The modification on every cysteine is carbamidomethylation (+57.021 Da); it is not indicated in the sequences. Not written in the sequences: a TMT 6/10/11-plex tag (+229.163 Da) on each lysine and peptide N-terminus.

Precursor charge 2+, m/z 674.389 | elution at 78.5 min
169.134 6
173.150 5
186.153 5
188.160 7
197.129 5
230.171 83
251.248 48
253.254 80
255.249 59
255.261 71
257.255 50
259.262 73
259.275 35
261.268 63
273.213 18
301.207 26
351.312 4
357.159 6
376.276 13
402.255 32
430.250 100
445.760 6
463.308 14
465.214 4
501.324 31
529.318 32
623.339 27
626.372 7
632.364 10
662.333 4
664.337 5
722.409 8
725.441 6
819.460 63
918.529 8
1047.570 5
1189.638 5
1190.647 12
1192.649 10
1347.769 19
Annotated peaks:
376.276	y1
463.308	y2
623.339	y3
722.409	y4
819.460	y5
918.529	y6
1047.570	y7
301.207	b1
430.250	b2
529.318	b3
626.372	b4
725.441	b5
273.213	a1
402.255	a2
501.324	a3
1347.769	parent
357.159	internal-PVC
230.171	tag ion
Peptide: AEVPVCSK, 0.99
Formula: C53[13C]8H104N12[15N]2O17S | Theoretical neutral mass: 1346.7634 Da | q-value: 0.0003 | Organism: Mytilus galloprovincialis | Measured neutral mass: 1346.763 Da | Stretches of unproven order: none

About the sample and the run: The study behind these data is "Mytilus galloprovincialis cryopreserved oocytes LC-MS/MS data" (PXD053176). Species: Mytilus galloprovincialis. Conditions of this sample: material: oocytes; multiplexed conditions: seawater control, DMSO 1.5 M, ethylene glycol 1.5 M, each cryoprotectant with flash freezing or monitored slow freezing; fraction: 4. Proteolysis: trypsin. These spectra were measured on LTQ Orbitrap Elite.